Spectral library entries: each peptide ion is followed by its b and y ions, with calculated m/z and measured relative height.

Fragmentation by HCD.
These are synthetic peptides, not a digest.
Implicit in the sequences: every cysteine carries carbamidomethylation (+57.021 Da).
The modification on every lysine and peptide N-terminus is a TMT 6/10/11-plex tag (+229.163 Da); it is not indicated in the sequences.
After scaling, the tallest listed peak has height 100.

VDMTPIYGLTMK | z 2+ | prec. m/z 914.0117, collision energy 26
BEGIN PEAKS
[329.239,33] b1
[376.276,63] y1
[444.266,79] b2
[507.316,17] y2
[575.306,30] b3
[608.364,25] y3
[676.354,100] b4
[778.469,22] y5
[886.491,28] b6
[941.533,19] y6
[1049.554,21] b7
[1106.575,8] b8
[1151.670,94] y8
[1219.659,11] b9
[1252.717,23] y9
[1383.758,47] y10
[1498.785,23] y11
END PEAKS

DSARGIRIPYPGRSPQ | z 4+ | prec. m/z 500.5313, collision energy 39
BEGIN PEAKS
[147.076,17] y1
[244.129,43] y2
[321.172,17] y6²⁺
[329.196,51] b7³⁺
[330.187,19] b4²⁺
[331.161,6] y3
[345.197,59] b1
[358.698,6] b5²⁺
[366.891,2] b8³⁺
[399.242,6] b9³⁺
[415.240,16] b6²⁺
[432.229,21] b2
[453.596,21] b10³⁺
[485.947,3] b11³⁺
[487.262,2] y4
[493.291,17] b7²⁺
[499.620,3] y13³⁺
[503.266,11] b3
[504.954,16] b12³⁺
[544.284,22] y5
[552.309,41] y15³⁺
[556.988,5] b13³⁺
[585.823,2] y10²⁺
[598.359,2] b9²⁺
[618.350,2] b15³⁺
[641.337,100] y6
[659.367,2] b4
[670.875,13] y12²⁺
[679.891,2] b10²⁺
[748.926,3] y13²⁺
[756.928,3] b12²⁺
[804.400,6] y7
[901.453,10] y8
[1014.537,2] y9
END PEAKS

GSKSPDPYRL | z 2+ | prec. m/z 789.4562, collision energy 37
BEGIN PEAKS
[288.203,2] y2
[515.800,15] b6²⁺
[548.319,100] y4
[645.858,1] b8²⁺
[646.364,1] y9²⁺
[723.909,3] b9²⁺
[731.482,3] b3
[760.399,1] y6
[818.514,3] b4
[1030.593,49] b6
END PEAKS

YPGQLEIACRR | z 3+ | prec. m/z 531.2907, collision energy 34
BEGIN PEAKS
[166.114,5] y2²⁺
[175.119,44] y1
[246.129,2] y3²⁺
[281.648,9] y4²⁺
[331.220,3] y2
[393.234,65] b1
[402.711,6] y6²⁺
[459.253,15] y7²⁺
[490.286,2] b2
[491.251,5] y3
[523.282,4] y8²⁺
[547.308,39] b3
[551.793,4] y9²⁺
[562.288,11] y4
[600.319,100] y10²⁺
[675.372,74] y5
[709.377,17] b10²⁺
[788.450,13] b5
[804.414,4] y6
[917.493,24] b6
[1102.579,1] y9
END PEAKS

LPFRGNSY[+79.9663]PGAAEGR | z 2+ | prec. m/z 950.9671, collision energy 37
BEGIN PEAKS
[175.119,42] y1
[232.140,89] y2
[343.254,100] b1
[361.183,21] y3
[432.220,22] y4
[440.307,5] b2
[503.257,13] y5
[560.279,5] y6
[587.375,7] b3
[622.805,3] b8²⁺
[657.331,46] y7
[657.783,4] y12²⁺
[699.842,6] b10²⁺
[735.361,13] b11²⁺
[743.477,13] b4
[779.844,45] y14²⁺
[800.498,5] b5
[835.401,12] b13²⁺
[863.911,10] b14²⁺
[900.361,5] y8
[914.541,9] b6
[987.393,10] y9
[1001.573,7] b7
[1101.436,4] y10
[1158.458,19] y11
[1244.603,7] b8
[1469.714,4] b11
[1540.751,4] b12
[1558.680,4] y14
[1669.794,9] b13
[1726.815,5] b14
END PEAKS

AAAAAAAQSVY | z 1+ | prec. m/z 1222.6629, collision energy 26
BEGIN PEAKS
[301.207,6] b1
[372.244,13] b2
[443.282,18] b3
[514.319,41] b4
[585.356,61] b5
[656.393,82] b6
[727.430,94] b7
[855.489,100] b8
[942.521,95] b9
[1041.589,73] b10
END PEAKS

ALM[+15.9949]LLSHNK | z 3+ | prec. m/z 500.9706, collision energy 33
BEGIN PEAKS
[301.207,4] b1
[314.192,73] y3²⁺
[357.708,42] y4²⁺
[376.276,67] y1
[414.291,17] b2
[490.319,100] y2
[506.297,17] b7²⁺
[544.310,1] y7²⁺
[561.327,36] b3
[563.318,8] b8²⁺
[600.852,1] y8²⁺
[627.378,34] y3
[674.411,46] b4
[714.410,46] y4
[787.495,14] b5
[827.494,4] y5
[874.527,14] b6
END PEAKS

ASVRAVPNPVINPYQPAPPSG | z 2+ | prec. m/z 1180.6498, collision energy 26
BEGIN PEAKS
[260.124,5] y3
[301.207,1] b1
[357.177,100] y4
[428.214,2] y5
[525.267,26] y6
[610.869,1] b10²⁺
[653.325,4] y7
[667.411,2] b11²⁺
[724.433,5] b12²⁺
[772.959,1] b13²⁺
[813.514,9] b6
[854.491,4] b14²⁺
[913.441,7] y9
[918.520,24] b15²⁺
[967.047,1] b16²⁺
[1002.565,23] b17²⁺
[1024.610,4] b8
[1027.484,5] y10
[1051.091,1] b18²⁺
[1143.134,1] b20²⁺
[1220.731,2] b10
[1333.815,8] b11
[1447.858,7] b12
[1547.785,1] y15
[1707.974,1] b14
[1836.033,4] b15
END PEAKS

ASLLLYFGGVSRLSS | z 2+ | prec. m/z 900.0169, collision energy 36
BEGIN PEAKS
[193.082,4] y2
[301.207,60] b1
[388.239,64] b2
[462.267,5] y4
[501.323,84] b3
[549.299,6] y5
[614.407,94] b4
[705.389,8] y7
[727.492,100] b5
[747.438,40] b12²⁺
[762.410,31] y8
[803.980,7] b13²⁺
[847.496,24] b14²⁺
[890.555,53] b6
[909.479,40] y9
[1037.623,16] b7
[1072.542,49] y10
[1094.645,5] b8
[1151.666,13] b9
[1185.626,39] y11
[1298.710,23] y12
[1411.794,11] y13
[1498.826,14] y14
END PEAKS

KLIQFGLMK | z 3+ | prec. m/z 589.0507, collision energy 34
BEGIN PEAKS
[294.218,11] b1²⁺
[350.760,35] b2²⁺
[376.276,33] y1
[407.302,72] b3²⁺
[471.331,100] b4²⁺
[507.316,36] y2
[544.865,40] b5²⁺
[573.376,45] b6²⁺
[587.428,5] b1
[620.400,14] y3
[629.918,34] b7²⁺
[677.422,42] y4
[695.438,10] b8²⁺
[700.512,6] b2
[813.596,9] b3
[824.490,34] y5
[941.655,6] b4
[952.549,18] y6
[1065.633,5] y7
[1178.717,3] y8
END PEAKS

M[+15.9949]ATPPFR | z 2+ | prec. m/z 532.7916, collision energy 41
BEGIN PEAKS
[175.119,100] y1
[258.650,1] y4²⁺
[322.187,3] y2
[377.206,6] b1
[419.240,5] y3
[448.243,7] b2
[516.293,67] y4
[549.290,17] b3
[617.341,10] y5
[688.378,35] y6
[743.396,4] b5
END PEAKS

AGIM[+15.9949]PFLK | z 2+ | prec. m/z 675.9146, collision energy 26
BEGIN PEAKS
[301.207,38] b1
[358.229,14] b2
[376.276,47] y1
[440.762,5] y5²⁺
[471.313,58] b3
[489.360,23] y2
[618.348,71] b4
[733.481,100] y4
[862.469,12] b6
[880.516,39] y5
[975.553,21] b7
[993.600,8] y6
[1050.622,25] y7
END PEAKS